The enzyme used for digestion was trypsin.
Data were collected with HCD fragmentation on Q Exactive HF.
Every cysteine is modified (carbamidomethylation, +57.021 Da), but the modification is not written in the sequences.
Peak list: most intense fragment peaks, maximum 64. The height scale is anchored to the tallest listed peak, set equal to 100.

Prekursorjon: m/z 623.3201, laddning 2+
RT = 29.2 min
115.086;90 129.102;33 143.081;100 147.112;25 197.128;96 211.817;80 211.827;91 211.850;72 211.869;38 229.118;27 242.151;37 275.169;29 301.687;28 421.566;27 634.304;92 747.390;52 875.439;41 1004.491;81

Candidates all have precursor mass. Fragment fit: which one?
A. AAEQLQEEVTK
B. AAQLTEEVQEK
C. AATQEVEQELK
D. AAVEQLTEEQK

Option D: AAVEQLTEEQK.

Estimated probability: 0.99
Explained peaks:
143.081: b2
634.304: y5
115.086: a2
1004.491: y8
747.390: y6
875.439: y7
242.151: b3
129.102: y1-H2O
275.169: y2
229.118: internal-VE
147.112: y1